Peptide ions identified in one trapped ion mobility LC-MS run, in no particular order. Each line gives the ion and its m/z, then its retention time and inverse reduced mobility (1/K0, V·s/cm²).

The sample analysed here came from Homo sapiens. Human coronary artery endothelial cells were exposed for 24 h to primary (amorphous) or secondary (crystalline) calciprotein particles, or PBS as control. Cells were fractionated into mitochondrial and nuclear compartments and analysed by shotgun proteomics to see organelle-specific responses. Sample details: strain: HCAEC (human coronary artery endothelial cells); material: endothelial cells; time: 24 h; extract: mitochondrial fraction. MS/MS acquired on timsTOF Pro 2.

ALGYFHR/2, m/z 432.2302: 12.2 min, 1/K0 0.794
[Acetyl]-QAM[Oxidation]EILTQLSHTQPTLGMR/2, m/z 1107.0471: 46.9 min, 1/K0 1.235
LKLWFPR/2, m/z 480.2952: 30.4 min, 1/K0 0.824
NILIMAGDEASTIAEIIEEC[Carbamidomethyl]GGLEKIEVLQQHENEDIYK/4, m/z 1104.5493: 53.1 min, 1/K0 1.196
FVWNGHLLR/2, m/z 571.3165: 28.3 min, 1/K0 0.928
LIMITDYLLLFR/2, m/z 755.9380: 53.7 min, 1/K0 1.078
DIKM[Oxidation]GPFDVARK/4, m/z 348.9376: 16.9 min, 1/K0 0.719
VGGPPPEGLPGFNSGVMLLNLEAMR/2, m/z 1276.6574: 51.9 min, 1/K0 1.349
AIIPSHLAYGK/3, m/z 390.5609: 20.5 min, 1/K0 0.792
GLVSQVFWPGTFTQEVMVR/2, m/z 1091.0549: 51.1 min, 1/K0 1.221
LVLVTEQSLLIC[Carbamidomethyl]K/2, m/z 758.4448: 41.6 min, 1/K0 1.044
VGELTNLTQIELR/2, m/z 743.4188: 38.9 min, 1/K0 1.007
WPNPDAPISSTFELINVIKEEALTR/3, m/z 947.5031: 53.1 min, 1/K0 1.117
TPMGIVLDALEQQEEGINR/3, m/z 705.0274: 49.6 min, 1/K0 0.917
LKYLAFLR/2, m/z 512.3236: 30.4 min, 1/K0 0.867
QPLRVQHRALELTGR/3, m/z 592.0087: 32.3 min, 1/K0 0.932
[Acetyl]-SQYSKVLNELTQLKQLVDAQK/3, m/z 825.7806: 34.8 min, 1/K0 1.037
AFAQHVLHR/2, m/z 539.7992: 9.0 min, 1/K0 0.880
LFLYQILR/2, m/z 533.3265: 44.3 min, 1/K0 0.882
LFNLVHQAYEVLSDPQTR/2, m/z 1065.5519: 45.4 min, 1/K0 1.210
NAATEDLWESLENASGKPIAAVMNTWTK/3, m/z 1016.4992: 51.4 min, 1/K0 1.059
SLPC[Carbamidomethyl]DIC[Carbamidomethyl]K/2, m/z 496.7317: 14.3 min, 1/K0 0.815
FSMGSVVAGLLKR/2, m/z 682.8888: 42.6 min, 1/K0 1.042
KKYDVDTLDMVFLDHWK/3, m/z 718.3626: 40.7 min, 1/K0 0.954
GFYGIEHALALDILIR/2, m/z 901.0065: 50.5 min, 1/K0 1.184